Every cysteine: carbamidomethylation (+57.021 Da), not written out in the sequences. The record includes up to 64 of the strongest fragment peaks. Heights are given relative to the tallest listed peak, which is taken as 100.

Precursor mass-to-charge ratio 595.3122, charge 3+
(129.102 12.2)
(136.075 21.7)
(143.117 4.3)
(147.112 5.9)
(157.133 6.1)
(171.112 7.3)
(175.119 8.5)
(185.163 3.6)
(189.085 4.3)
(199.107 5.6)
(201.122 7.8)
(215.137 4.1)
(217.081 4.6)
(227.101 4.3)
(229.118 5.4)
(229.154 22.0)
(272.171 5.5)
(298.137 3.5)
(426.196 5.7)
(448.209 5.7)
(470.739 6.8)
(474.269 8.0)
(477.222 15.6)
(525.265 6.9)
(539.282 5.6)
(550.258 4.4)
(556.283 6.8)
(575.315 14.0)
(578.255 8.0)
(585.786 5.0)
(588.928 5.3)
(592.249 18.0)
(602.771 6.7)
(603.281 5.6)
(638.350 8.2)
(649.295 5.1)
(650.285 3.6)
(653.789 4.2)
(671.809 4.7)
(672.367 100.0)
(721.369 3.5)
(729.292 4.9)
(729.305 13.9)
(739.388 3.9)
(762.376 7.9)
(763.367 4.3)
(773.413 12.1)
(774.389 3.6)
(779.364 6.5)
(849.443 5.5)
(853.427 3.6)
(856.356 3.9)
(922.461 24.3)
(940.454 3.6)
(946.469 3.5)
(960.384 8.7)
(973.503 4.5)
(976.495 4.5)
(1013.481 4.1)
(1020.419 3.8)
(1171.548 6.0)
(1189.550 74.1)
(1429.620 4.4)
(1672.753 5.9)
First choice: VPEAQITNSATPTTTPR
P(correct): 0.98
Competing matches: nothing close
Modified residues: none; Theoretical neutral mass: 1782.9112 Da; Error: +2.0 ppm; Intensity explained: 34%; Backbone bonds with an ion: 8 of 16; Neutral mass: 1782.915 Da
Peak annotations: y6 at 672.367; b9-H2O at 922.461; y5 at 575.315; y7 at 773.413; y1 at 175.119; b6 at 638.350; y4 at 474.269; b5 at 525.265; internal PEAQ at 426.196; internal PEAQI at 539.282; y2 at 272.171; internal PEA at 298.137; y14-NH3^2+ at 721.369

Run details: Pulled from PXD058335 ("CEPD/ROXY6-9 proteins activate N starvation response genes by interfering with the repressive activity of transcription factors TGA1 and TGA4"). The sample analysed here came from Arabidopsis thaliana. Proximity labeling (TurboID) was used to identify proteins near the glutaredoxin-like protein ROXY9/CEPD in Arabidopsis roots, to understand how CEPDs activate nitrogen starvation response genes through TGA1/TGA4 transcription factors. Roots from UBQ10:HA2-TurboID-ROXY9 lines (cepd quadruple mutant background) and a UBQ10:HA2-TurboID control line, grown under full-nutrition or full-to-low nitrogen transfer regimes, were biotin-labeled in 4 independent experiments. The proteins underwent trypsin digestion. Instrument used: Q Exactive HF. Peaks come from MaxQuant's processed lists, in which most multiply charged fragments are given as 1+.